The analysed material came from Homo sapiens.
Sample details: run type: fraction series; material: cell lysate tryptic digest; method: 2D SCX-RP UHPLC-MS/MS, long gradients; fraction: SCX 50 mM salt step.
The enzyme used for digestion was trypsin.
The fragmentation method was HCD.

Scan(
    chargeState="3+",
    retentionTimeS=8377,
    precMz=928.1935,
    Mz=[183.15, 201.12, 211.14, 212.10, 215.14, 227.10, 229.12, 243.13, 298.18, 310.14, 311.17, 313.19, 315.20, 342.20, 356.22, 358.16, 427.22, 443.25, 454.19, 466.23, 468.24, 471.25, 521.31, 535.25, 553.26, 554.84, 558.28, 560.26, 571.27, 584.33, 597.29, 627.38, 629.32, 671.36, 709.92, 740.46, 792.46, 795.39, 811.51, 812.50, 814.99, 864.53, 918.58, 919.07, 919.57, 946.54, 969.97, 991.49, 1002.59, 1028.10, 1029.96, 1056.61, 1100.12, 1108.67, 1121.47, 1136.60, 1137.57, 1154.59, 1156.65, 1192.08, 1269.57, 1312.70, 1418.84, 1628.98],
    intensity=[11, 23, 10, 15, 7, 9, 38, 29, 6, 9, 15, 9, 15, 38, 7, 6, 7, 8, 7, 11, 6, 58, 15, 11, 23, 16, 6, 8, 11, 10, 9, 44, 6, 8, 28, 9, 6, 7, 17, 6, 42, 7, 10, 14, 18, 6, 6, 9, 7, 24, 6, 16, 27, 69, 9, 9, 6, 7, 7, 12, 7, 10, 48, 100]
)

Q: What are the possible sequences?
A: N(deam)LLEISGPETVPLPNVPSIALPSKPAK
Probability correct: 0.99

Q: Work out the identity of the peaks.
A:
ion	m/z
int. PL-CO	183.15
a2	201.12
int. PL	211.14
int. PN	212.10
int. LE-CO	215.14
int. PE	227.10
b2	229.12
int. LE	243.13
y3-NH3	298.18
int. PNV	311.17
int. PSK	313.19
y3	315.20
b3	342.20
int. LLE	356.22
int. PETV	427.22
a4	443.25
b4	471.25
int. PLPNV	521.31
y11²⁺	554.84
b5	584.33
y6	627.38
b6	671.36
y14²⁺	709.92
y7	740.46
y8	811.51
y16²⁺	814.99
y17²⁺	864.53
y20²⁺	1028.10
y21²⁺	1056.61
y22²⁺	1100.12
y11	1108.67
b11-NH3	1137.57
b11	1154.59
y23²⁺	1156.65
y14	1418.84
y16	1628.98

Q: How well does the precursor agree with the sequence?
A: That is an error of +2.1 ppm, since the calculated m/z is 928.1915.

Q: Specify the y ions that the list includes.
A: y3, y6, y7, y8, y11, y14, y16, y17, y20, y21, y22 and y23.